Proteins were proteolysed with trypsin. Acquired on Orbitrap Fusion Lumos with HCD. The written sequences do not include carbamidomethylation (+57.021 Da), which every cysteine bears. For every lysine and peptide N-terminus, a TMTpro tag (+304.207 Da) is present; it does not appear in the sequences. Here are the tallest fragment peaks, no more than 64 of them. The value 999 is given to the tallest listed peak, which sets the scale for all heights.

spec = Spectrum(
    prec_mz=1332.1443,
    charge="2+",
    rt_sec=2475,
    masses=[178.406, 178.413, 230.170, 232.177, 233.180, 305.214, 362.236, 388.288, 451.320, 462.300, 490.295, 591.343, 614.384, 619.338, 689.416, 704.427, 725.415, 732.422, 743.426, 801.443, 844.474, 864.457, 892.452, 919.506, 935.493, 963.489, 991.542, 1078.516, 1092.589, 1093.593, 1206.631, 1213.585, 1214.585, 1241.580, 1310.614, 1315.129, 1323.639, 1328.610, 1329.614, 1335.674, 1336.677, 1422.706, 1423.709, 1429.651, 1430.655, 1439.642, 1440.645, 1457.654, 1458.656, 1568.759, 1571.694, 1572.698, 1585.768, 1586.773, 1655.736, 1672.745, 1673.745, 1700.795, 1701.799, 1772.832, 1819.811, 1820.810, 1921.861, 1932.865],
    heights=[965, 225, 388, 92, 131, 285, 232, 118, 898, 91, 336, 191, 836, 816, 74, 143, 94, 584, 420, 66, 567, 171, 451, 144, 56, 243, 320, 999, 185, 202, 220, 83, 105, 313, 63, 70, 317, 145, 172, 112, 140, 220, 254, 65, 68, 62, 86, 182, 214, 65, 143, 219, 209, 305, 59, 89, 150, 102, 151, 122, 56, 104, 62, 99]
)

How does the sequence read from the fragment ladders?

The precursor at m/z 1332.1443, charge 2+, has a neutral mass of 2662.274 Da.

y series, C-terminal end first, starting from the mass of water plus a proton (19.018):
y1 451.320: +432.302 = K(+304.21)
y2 614.384: +163.064 = Y
y3 743.426: +129.042 = E
y4 844.474: +101.048 = T
y5 991.542: +147.068 = F
y6 1092.589: +101.047 = T
y7 1206.631: +114.042 = N
y8 1335.674: +129.043 = E
y9 1422.706: +87.032 = S
y10 1585.768: +163.062 = Y
y11 1700.795: +115.027 = D
What is left from the last y ion to MH+: 962.49 = a gap (residues unknown)

b series (read from the N-terminus; start 1.007, a proton):
b1 362.236: +361.229 = G with the terminal +304.21
b2 490.295: +128.059 = Q
b3 619.338: +129.043 = E
b4 732.422: +113.084 = L/I
b5 892.452: +160.030 = C(+57.02)
b6 963.489: +71.037 = A
b7 1078.516: +115.027 = D
b8 1241.580: +163.064 = Y
b9 1328.610: +87.030 = S
b10 1457.654: +129.044 = E
b11 1571.694: +114.040 = N
b12 1672.745: +101.051 = T
b13 1819.811: +147.066 = F

GQELCADYSENTFTEYK, calculated mass 2662.272 Da, is the peptide that was matched. The masses do not tell L from I, so that choice is not read from the ladders.

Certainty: 99%
Fragment ions: y1+ 451.320 | y2+ 614.384 | y3+ 743.426 | y4+ 844.474 | y5+ 991.542 | y6+ 1092.589 | y7+ 1206.631 | y8+ 1335.674 | y9+ 1422.706 | y10+ 1585.768 | y11+ 1700.795 | b1+ 362.236 | b2+ 490.295 | b3+ 619.338 | b4+ 732.422 | b5+ 892.452 | b6+ 963.489 | b7+ 1078.516 | b8+ 1241.580 | b9+ 1328.610 | b10+ 1457.654 | b11+ 1571.694 | b12+ 1672.745 | b13+ 1819.811 | y3-H2O+ 725.415 | b10-H2O+ 1439.642 | a2+ 462.300 | a3+ 591.343 | a4+ 704.427 | a5+ 864.457 | a6+ 935.493 | a8+ 1213.585 | a10+ 1429.651 | precursor-NH3++ 1323.639 | intact tag 305.214 | y6+ isotope 1093.593 | a8+ isotope 1214.585 | b9+ isotope 1329.614 | y8+ isotope 1336.677 | y9+ isotope 1423.709 | a10+ isotope 1430.655 | b10-H2O+ isotope 1440.645 | b10+ isotope 1458.656 | b11+ isotope 1572.698 | y10+ isotope 1586.773 | b12+ isotope 1673.745 | y11+ isotope 1701.799 | b13+ isotope 1820.810